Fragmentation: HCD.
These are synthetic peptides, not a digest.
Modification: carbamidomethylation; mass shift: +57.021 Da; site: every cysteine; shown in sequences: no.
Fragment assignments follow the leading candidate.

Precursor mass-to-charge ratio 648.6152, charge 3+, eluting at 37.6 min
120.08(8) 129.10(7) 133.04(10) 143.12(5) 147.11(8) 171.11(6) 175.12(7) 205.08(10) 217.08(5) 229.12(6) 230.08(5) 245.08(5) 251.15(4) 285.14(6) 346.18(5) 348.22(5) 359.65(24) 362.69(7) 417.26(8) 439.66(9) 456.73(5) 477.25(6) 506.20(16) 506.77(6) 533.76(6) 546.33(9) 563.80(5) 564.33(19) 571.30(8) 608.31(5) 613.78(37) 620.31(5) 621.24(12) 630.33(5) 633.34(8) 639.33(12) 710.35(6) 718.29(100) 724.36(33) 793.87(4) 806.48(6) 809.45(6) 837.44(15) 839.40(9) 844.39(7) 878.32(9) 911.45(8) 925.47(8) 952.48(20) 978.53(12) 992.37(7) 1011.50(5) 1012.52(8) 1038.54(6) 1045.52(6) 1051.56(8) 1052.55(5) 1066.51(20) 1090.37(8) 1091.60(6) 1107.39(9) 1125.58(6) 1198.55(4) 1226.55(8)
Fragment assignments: 175.12 (y1), 346.18 (y3), 506.20 (y4), 621.24 (y5), 718.29 (y6), 359.65 (y6(2+)), 878.32 (y7), 439.66 (y7(2+)), 992.37 (y8), 1107.39 (y9), 417.26 (b3), 564.33 (b4), 724.36 (b5), 362.69 (b5(2+)), 837.44 (b6), 952.48 (b7), 1066.51 (b8), 533.76 (b8(2+)), 1226.55 (b9), 613.78 (b9(2+)), 1090.37 (y9-17), 546.33 (b4-18), 809.45 (a6), 1198.55 (a9), 229.12 (int ID), 230.08 (int DN), 120.08 (imm F), 133.04 (imm C(cam))
Interpretation: RIFFCIDNCPDCGNR [99%]
Modified residues: only the fixed ones | Theoretical neutral mass: 1942.8237 Da | Backbone bonds with an ion: 11 of 14 | Precursor neutral mass: 1942.824 Da | Order taken from the database: R1-F3, G13-N14